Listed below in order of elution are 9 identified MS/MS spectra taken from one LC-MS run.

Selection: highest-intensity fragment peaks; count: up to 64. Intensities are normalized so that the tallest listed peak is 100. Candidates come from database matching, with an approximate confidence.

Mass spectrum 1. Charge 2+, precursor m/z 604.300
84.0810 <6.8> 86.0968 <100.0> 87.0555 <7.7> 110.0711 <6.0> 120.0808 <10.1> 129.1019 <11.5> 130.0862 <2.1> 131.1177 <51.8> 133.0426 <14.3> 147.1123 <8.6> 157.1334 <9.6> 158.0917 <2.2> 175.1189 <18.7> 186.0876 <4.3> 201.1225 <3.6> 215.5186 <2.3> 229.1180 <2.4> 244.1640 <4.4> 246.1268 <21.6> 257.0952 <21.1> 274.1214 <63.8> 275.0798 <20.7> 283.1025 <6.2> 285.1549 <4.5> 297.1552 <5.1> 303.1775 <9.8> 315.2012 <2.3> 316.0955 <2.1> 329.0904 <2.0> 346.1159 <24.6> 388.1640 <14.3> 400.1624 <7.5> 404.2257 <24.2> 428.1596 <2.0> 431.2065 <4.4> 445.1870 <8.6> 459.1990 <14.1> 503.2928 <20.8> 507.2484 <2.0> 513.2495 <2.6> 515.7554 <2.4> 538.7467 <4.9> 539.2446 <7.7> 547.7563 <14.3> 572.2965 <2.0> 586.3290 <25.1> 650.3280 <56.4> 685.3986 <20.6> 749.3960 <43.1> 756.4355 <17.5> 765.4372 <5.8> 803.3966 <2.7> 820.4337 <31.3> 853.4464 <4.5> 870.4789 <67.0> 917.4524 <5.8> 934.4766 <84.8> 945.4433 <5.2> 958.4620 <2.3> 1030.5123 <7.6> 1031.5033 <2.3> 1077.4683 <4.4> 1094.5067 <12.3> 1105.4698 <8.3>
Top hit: IC(+57.02)NAVM(+15.99)VTQR
Chance of being right: 99%
Marked peaks: {"86.0968": "L/I immonium", "934.4766": "y(8)", "870.4789": "y(8)-CH4SO", "274.1214": "b(2)", "650.3280": "y(5)", "749.3960": "y(6)", "820.4337": "y(7)", "586.3290": "y(5)-CH4SO", "346.1159": "internal C(+57.02)NA", "404.2257": "y(3)", "246.1268": "a(2)", "503.2928": "y(4)", "275.0798": "internal C(+57.02)N", "685.3986": "y(6)-CH4SO", "175.1189": "y(1)", "756.4355": "y(7)-CH4SO", "388.1640": "b(3)", "133.0426": "C(cam) immonium", "547.7563": "y(9)²⁺", "459.1990": "b(4)", "1094.5067": "y(9)", "303.1775": "y(2)", "445.1870": "internal C(+57.02)NAV", "87.0555": "N immonium", "539.2446": "y(9)-NH3²⁺", "1030.5123": "y(9)-CH4SO", "917.4524": "y(8)-NH3", "538.7467": "y(9)-H2O²⁺", "285.1549": "internal NAV", "431.2065": "a(4)", "186.0876": "internal NA", "201.1225": "internal VT", "515.7554": "y(9)-CH4SO²⁺", "158.0917": "y(1)-NH3", "572.2965": "p-CH4SO²⁺"}

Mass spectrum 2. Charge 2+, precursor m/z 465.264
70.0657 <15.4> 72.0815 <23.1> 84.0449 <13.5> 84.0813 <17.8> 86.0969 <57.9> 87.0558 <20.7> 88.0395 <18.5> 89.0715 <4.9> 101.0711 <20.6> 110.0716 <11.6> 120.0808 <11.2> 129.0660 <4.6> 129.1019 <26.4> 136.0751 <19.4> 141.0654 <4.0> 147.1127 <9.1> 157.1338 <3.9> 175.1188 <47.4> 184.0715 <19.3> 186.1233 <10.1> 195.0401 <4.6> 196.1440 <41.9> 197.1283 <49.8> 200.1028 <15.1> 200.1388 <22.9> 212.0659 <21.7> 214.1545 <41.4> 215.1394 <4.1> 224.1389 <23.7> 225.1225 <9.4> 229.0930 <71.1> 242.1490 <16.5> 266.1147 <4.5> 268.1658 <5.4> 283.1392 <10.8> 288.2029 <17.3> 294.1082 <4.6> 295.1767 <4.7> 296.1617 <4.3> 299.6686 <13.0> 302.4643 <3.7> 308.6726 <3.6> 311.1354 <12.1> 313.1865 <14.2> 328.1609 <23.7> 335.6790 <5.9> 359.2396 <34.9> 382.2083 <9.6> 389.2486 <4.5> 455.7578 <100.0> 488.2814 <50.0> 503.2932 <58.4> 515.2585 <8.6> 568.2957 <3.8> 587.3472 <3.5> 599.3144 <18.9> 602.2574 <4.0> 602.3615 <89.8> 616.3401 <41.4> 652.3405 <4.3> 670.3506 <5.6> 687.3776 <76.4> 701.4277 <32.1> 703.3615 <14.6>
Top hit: NNVVNTLR
Chance of being right: 98%
Marked peaks: {"602.3615": "y(5)", "229.0930": "b(2)", "503.2932": "y(4)", "86.0969": "L/I immonium", "175.1188": "y(1)", "701.4277": "y(6)", "328.1609": "b(3)", "72.0815": "V immonium", "212.0659": "b(2)-NH3", "87.0558": "a(1)", "288.2029": "y(2)", "311.1354": "b(3)-NH3", "389.2486": "y(3)"}
Probable co-eluting peptide: QLAQEALR/2 at m/z 464.76, with b(2) 242.1490, b(3) 313.1865, y(3) 359.2396, y(4) 488.2814, y(5) 616.3401, y(6) 687.3776

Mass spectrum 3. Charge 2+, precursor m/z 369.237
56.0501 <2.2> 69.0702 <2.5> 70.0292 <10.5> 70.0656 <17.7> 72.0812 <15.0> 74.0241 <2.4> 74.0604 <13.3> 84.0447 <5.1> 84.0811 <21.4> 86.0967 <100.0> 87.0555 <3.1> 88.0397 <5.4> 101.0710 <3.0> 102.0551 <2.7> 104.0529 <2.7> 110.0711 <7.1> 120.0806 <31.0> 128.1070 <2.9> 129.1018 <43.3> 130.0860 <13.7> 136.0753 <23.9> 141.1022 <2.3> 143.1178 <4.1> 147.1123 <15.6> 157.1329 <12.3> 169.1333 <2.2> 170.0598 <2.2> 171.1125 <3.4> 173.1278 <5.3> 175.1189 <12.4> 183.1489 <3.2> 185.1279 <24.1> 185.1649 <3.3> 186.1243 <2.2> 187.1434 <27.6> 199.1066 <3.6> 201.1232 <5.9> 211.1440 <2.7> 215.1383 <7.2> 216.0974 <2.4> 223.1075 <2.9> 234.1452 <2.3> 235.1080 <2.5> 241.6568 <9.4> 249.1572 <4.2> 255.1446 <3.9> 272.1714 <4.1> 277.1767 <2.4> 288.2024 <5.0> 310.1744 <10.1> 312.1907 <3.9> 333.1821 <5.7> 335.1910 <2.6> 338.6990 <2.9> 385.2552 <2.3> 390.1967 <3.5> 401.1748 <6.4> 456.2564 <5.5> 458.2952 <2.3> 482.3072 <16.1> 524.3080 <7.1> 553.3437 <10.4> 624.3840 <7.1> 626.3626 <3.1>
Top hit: IAAPLPR
Chance of being right: 99%
Marked peaks: {"86.0967": "L/I immonium", "185.1279": "b(2)", "70.0656": "P immonium", "482.3072": "y(4)", "175.1189": "y(1)", "157.1329": "a(2)", "553.3437": "y(5)", "241.6568": "y(4)²⁺", "624.3840": "y(6)", "272.1714": "y(2)", "255.1446": "y(2)-NH3", "277.1767": "y(5)²⁺", "385.2552": "y(3)"}

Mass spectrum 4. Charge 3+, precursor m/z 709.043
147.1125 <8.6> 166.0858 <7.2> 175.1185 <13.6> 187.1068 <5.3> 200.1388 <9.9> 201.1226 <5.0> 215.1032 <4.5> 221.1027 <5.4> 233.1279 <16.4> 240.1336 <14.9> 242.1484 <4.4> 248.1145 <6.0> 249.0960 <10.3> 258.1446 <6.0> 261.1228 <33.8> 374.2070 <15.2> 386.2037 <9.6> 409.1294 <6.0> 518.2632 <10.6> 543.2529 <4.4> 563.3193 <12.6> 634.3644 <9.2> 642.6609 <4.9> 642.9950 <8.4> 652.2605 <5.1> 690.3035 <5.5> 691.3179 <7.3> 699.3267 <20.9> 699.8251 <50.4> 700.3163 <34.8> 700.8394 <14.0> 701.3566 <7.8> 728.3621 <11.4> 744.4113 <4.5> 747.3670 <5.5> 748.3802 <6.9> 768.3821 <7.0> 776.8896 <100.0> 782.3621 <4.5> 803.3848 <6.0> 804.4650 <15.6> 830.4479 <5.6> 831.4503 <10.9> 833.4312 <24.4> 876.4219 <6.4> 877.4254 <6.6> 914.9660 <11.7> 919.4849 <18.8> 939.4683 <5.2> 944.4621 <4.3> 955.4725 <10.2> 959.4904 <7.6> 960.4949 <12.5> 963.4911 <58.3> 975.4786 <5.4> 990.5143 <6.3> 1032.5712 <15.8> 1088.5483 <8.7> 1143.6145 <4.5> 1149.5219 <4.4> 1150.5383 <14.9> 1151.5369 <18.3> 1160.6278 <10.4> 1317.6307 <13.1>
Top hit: AKPYLPPSEEDRIYPPPR
Chance of being right: 90%
Marked peaks: {"776.8896": "y(13)²⁺", "963.4911": "y(16)²⁺", "833.4312": "y(14)²⁺", "374.2070": "internal PYL", "175.1185": "y(1)", "914.9660": "y(15)²⁺", "728.3621": "y(12)²⁺", "200.1388": "b(2)", "642.9950": "y(16)³⁺ M+1", "768.3821": "y(13)-NH3²⁺", "642.6609": "y(16)³⁺"}

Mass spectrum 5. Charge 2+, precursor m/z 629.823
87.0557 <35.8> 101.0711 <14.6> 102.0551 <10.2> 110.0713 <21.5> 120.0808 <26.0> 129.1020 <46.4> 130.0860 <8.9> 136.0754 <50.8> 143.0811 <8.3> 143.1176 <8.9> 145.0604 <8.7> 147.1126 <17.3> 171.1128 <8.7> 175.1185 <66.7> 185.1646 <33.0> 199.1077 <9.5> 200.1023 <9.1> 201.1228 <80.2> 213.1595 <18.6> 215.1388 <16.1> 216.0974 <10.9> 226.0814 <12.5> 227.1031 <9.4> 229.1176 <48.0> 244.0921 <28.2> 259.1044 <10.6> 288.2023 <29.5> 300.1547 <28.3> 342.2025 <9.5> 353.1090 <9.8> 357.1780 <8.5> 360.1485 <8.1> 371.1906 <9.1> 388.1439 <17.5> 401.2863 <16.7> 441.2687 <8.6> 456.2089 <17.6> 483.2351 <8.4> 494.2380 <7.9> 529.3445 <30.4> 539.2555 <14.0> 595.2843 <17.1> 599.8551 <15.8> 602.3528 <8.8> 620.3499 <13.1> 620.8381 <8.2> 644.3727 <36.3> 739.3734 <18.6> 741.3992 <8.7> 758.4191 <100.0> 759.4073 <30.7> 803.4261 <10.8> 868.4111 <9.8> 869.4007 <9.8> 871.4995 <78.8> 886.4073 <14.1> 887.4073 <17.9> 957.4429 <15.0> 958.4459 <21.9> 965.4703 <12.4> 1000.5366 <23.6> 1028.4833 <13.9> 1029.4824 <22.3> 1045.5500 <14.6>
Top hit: GSNELNDQLLR
Chance of being right: 99%
Marked peaks: {"758.4191": "y(6)", "871.4995": "y(7)", "175.1185": "y(1)", "644.3727": "y(5)", "87.0557": "N immonium", "529.3445": "y(4)", "288.2023": "y(2)", "1000.5366": "y(8)", "388.1439": "b(4)", "401.2863": "y(3)", "101.0711": "Q immonium", "259.1044": "b(3)", "102.0551": "E immonium", "145.0604": "b(2)", "357.1780": "internal NEL", "360.1485": "a(4)"}
Probable co-eluting peptide: DIAAQYTTMSR/2 at m/z 628.80, with b(2) 229.1176, b(3) 300.1547, b(4) 371.1906, y(4) 494.2380, y(5) 595.2843, y(7) 886.4073, y(8) 957.4429, y(9) 1028.4833

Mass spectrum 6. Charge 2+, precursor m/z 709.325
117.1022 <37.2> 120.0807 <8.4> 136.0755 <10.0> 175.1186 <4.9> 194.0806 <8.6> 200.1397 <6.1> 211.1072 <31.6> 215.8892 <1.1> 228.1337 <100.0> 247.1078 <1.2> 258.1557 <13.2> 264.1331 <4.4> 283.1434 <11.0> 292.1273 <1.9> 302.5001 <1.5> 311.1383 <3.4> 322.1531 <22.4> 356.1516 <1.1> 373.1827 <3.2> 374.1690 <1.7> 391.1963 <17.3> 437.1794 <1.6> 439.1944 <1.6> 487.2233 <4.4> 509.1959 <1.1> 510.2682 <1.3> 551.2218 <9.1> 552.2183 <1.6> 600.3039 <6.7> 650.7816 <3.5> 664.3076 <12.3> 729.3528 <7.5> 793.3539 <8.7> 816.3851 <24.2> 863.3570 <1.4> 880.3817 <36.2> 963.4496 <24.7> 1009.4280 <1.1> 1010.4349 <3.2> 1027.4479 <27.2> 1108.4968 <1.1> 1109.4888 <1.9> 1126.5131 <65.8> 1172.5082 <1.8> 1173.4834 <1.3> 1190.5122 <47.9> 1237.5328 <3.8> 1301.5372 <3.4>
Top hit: VQYFSELNDM(+15.99)R
Chance of being right: 99%
Marked peaks: {"228.1337": "b(2)", "1126.5131": "y(9)-CH4SO", "1190.5122": "y(9)", "880.3817": "y(7)", "211.1072": "b(2)-NH3", "1027.4479": "y(8)", "963.4496": "b(8)-H2O", "816.3851": "y(7)-CH4SO", "322.1531": "y(2)", "391.1963": "b(3)", "258.1557": "y(2)-CH4SO", "664.3076": "y(5)", "283.1434": "internal YF-CO", "136.0755": "Y immonium", "551.2218": "y(4)", "793.3539": "y(6)", "120.0807": "F immonium", "729.3528": "y(6)-CH4SO", "200.1397": "a(2)", "175.1186": "y(1)", "487.2233": "y(4)-CH4SO", "264.1331": "internal QY-CO", "650.7816": "y(10)-H2O²⁺", "311.1383": "internal YF", "1301.5372": "y(10)-NH3", "373.1827": "b(3)-H2O", "292.1273": "internal QY", "1172.5082": "y(9)-H2O", "374.1690": "b(3)-NH3", "437.1794": "y(3)", "439.1944": "internal QYF", "863.3570": "y(7)-NH3", "1173.4834": "y(9)-NH3"}

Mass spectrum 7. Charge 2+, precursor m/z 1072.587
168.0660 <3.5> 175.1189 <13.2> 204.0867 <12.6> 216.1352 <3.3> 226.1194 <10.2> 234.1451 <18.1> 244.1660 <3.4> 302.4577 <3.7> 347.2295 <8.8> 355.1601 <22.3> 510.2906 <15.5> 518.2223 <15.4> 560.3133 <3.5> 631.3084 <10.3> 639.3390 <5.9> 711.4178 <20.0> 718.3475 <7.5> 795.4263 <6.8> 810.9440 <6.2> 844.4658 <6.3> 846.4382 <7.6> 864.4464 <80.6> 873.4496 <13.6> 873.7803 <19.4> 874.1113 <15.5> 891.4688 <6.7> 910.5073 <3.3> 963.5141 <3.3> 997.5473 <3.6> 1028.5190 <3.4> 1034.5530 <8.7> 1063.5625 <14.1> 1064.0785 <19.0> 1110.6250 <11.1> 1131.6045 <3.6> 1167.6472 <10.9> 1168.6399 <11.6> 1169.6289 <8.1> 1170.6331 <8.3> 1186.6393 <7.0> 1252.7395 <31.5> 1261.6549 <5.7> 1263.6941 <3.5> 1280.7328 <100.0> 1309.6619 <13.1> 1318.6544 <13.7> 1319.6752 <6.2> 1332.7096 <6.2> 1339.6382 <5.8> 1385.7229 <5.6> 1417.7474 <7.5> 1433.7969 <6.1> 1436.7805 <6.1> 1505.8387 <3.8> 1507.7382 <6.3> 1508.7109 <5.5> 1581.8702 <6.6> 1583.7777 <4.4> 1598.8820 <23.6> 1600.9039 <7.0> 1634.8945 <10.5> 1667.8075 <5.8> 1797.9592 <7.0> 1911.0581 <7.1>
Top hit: RVINLDQASLGIPQEYLSK
Chance of being right: 99%
Marked peaks: {"1280.7328": "b(12)", "864.4464": "y(7)", "1252.7395": "a(12)", "355.1601": "internal PQE", "711.4178": "b(6)", "1064.0785": "p-NH3²⁺", "234.1451": "y(2)", "510.2906": "y(4)", "518.2223": "internal PQEY", "1110.6250": "b(10)", "1167.6472": "b(11)", "1634.8945": "b(15)", "631.3084": "internal PQEYL", "226.1194": "internal PQ", "347.2295": "y(3)", "1034.5530": "y(9)", "846.4382": "y(7)-H2O", "1911.0581": "b(17)", "1797.9592": "b(16)", "639.3390": "y(5)", "1505.8387": "b(14)", "997.5473": "b(9)", "1263.6941": "b(12)-NH3", "216.1352": "y(2)-H2O", "910.5073": "b(8)"}

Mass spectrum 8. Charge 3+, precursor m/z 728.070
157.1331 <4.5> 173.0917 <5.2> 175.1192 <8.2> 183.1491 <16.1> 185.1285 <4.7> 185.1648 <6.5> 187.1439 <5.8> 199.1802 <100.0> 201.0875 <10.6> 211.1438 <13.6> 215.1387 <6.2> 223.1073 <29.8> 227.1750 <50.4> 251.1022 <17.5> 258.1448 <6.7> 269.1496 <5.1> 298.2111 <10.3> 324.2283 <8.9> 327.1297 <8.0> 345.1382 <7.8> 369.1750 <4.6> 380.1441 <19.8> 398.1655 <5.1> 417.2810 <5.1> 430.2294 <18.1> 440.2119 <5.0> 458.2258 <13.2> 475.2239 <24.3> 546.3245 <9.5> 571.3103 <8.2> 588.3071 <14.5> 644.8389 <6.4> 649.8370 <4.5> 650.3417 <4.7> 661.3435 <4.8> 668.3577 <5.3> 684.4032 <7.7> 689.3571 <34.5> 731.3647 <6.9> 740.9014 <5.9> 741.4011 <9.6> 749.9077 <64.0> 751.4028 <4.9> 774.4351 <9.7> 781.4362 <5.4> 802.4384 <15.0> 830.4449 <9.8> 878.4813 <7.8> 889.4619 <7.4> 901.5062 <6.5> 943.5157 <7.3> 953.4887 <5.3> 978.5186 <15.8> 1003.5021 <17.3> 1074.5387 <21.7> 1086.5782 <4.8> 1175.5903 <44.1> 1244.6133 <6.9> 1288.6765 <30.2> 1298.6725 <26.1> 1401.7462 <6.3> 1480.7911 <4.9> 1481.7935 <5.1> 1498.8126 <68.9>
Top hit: IIAESGLPILTANDLDEAAKK
Chance of being right: 99%
Marked peaks: {"199.1802": "a(2)", "1498.8126": "y(14)", "749.9077": "y(14)²⁺", "227.1750": "b(2)", "1175.5903": "y(11)", "1288.6765": "y(12)", "1074.5387": "y(10)", "1003.5021": "y(9)", "183.1491": "internal LP-CO", "978.5186": "y(19)²⁺", "588.3071": "y(11)²⁺", "211.1438": "internal LP", "201.0875": "internal AE", "298.2111": "b(3)", "774.4351": "y(7)", "741.4011": "y(14)-NH3²⁺", "546.3245": "y(5)", "324.2283": "internal LPI", "571.3103": "b(6)", "345.1382": "internal AESG", "878.4813": "y(17)²⁺", "684.4032": "b(7)", "889.4619": "y(8)", "258.1448": "internal SGL", "644.8389": "y(12)²⁺", "1401.7462": "y(13)", "215.1387": "internal LT", "740.9014": "y(14)-H2O²⁺", "187.1439": "internal LT-CO", "781.4362": "b(8)", "173.0917": "internal TA", "417.2810": "y(4)", "1481.7935": "y(14)-NH3", "1480.7911": "y(14)-H2O", "661.3435": "y(6)", "185.1285": "internal IA", "157.1331": "internal IA-CO"}

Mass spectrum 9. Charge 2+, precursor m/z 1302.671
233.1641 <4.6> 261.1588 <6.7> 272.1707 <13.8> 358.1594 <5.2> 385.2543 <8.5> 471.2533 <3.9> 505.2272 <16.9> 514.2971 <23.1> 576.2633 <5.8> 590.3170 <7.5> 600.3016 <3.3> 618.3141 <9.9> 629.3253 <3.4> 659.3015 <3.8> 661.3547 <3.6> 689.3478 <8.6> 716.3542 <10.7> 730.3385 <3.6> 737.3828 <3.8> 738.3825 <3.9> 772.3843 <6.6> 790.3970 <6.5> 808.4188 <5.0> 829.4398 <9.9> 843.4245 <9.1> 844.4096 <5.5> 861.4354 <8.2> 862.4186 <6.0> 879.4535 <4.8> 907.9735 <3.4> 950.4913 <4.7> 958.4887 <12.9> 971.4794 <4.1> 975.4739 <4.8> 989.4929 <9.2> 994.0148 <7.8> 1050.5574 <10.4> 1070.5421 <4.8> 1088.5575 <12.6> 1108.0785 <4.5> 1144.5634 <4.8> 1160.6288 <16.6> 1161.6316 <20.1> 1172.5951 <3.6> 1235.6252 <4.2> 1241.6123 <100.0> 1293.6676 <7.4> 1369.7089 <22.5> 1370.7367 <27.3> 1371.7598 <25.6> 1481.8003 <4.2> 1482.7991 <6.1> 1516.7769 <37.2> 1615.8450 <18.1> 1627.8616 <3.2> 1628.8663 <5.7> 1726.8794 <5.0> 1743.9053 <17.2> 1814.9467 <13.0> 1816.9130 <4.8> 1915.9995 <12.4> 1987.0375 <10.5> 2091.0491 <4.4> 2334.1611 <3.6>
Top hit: FLEDIATAQVFKPWEISDEIPR
Chance of being right: 99%
Marked peaks: {"1241.6123": "y(10)", "1516.7769": "y(12)", "514.2971": "y(4)", "1369.7089": "y(11)", "1615.8450": "y(13)", "1743.9053": "y(14)", "505.2272": "b(4)", "272.1707": "y(2)", "1814.9467": "y(15)", "958.4887": "y(8)", "1088.5575": "b(10)", "1915.9995": "y(16)", "716.3542": "y(6)", "1987.0375": "y(17)", "1050.5574": "y(18)²⁺", "829.4398": "y(7)", "618.3141": "b(5)", "989.4929": "b(9)", "843.4245": "b(8)-H2O", "689.3478": "b(6)", "385.2543": "y(3)", "861.4354": "b(8)", "994.0148": "y(17)²⁺", "590.3170": "a(5)", "1293.6676": "p-H2O²⁺", "261.1588": "b(2)", "772.3843": "b(7)-H2O", "790.3970": "b(7)", "358.1594": "internal LED", "808.4188": "y(13)²⁺", "1726.8794": "y(14)-NH3", "1070.5421": "b(10)-H2O", "879.4535": "b(15)-H2O²⁺", "1144.5634": "y(9)", "233.1641": "a(2)", "1108.0785": "y(19)²⁺", "2091.0491": "b(18)", "1235.6252": "b(11)", "971.4794": "b(9)-H2O", "1172.5951": "y(20)²⁺", "661.3547": "a(6)", "907.9735": "y(15)²⁺", "629.3253": "y(5)", "600.3016": "b(5)-H2O"}

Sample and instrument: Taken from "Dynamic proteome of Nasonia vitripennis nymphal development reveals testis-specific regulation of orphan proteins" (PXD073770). Taxon: Nasonia vitripennis. Proteolysis was carried out with trypsin. What were the spectra measured on? Q Exactive HF.